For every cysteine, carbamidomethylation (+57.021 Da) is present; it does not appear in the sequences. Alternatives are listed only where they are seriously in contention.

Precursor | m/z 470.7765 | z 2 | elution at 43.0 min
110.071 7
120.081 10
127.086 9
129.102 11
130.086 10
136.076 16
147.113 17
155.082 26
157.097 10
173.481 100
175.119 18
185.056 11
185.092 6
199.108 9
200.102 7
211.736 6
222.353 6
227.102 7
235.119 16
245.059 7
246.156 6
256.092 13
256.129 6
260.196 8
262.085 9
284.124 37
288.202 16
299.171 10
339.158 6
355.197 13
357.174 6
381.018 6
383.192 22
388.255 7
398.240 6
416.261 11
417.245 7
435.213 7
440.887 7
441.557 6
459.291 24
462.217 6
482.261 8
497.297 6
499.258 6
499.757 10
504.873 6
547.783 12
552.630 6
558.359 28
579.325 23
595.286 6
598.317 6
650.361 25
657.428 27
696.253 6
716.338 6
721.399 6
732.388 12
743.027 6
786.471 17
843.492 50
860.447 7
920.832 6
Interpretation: PGEVVAQIK (confidence 99%)
Mods: none
Calculated mass: 939.5389 Da
Mass error: -0.5 ppm
Intensity explained: 41%
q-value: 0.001
Order not shown by the fragments: none
Explained peaks: 147.113: y1, 260.196: y2, 388.255: y3, 459.291: y4, 558.359: y5, 657.428: y6, 786.471: y7, 843.492: y8, 155.082: b2, 284.124: b3, 383.192: b4, 482.261: b5, 129.102: y1-H2O, 130.086: y1-NH3, 127.086: a2, 256.129: a3, 355.197: a4, 299.171: int VAQ, 398.240: int VVAQ

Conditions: Species of origin: Chlamydomonas reinhardtii. Enzyme: trypsin. Acquired on Orbitrap Fusion with HCD.